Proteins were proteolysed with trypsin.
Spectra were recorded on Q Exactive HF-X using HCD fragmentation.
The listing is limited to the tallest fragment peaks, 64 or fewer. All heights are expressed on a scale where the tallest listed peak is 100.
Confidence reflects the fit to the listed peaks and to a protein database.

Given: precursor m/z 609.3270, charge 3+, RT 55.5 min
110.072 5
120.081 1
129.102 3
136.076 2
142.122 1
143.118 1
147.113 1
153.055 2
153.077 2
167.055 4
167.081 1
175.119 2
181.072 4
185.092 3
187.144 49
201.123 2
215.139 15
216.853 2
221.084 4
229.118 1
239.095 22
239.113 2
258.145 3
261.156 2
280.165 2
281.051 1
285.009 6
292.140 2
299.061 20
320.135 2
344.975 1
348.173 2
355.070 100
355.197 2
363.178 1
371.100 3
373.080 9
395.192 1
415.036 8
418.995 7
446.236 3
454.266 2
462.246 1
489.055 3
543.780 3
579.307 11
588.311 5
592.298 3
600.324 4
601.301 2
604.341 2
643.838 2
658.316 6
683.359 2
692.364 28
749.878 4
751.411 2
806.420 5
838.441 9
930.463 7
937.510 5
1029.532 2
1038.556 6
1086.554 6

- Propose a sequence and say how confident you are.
    TILDPSLGVGSKPDGQGGK (99%)

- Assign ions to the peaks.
  m/z 147.113: y1
m/z 261.156: y3
m/z 446.236: y5
m/z 658.316: y7
m/z 930.463: y10
m/z 1029.532: y11
m/z 1086.554: y12
m/z 543.780: y12(2+)
m/z 600.324: y13(2+)
m/z 643.838: y14(2+)
m/z 692.364: y15(2+)
m/z 749.878: y16(2+)
m/z 806.420: y17(2+)
m/z 215.139: b2
m/z 129.102: y1-H2O
m/z 683.359: y15-H2O(2+)
m/z 187.144: a2
m/z 258.145: int. SLG
m/z 355.197: int. PSLG
m/z 454.266: int. PSLGV

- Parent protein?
  Uncharacterized protein (A0A0F7SRG6), residues 97 to 115.

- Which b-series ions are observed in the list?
  b2.

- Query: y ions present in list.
  y1, y3, y5, y7, y10, y11, y12, y13, y14, y15, y16 and y17.